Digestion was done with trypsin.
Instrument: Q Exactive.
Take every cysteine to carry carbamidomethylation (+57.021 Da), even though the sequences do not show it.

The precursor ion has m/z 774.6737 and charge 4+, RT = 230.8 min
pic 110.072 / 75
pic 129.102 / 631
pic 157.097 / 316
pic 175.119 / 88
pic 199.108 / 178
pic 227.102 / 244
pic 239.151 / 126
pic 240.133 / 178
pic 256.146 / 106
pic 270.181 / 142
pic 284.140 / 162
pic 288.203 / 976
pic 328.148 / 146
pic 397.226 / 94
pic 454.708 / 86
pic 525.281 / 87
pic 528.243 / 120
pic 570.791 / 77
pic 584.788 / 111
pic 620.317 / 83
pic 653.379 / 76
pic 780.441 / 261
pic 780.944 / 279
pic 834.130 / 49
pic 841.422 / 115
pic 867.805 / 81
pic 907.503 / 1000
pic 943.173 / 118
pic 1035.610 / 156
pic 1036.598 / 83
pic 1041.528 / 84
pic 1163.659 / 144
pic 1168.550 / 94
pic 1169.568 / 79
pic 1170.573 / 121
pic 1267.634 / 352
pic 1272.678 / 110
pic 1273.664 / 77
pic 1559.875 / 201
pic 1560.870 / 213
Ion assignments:
175.119: y1+
288.203: y2+
907.503: y7+
1163.659: y9+
1559.875: y12+
780.441: y12++
157.097: b2+
270.181: b3+
129.102: a2+
199.108: internal-PE-CO
227.102: internal-PE
256.146: internal-PW-CO
284.140: internal-PW
328.148: internal-PET
397.226: internal-PWL
525.281: internal-PWLQ
653.379: internal-PWLQK
110.072: immonium H
780.944: y12++ iso1
1560.870: y12+ iso1
Assignment: GVLPETVGEGTHFLVPWLQKPFIFDIR
Certainty: 90%
Close rivals: none found
Modifications: none; Molecular formula: C149H223N35O37; Calculated monoisotopic mass: 3094.6644 Da; Mass error: +0.4 ppm; Share of listed intensity explained: 70%; Bonds covered: 7 of 26; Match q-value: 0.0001; Neutral mass: 3094.666 Da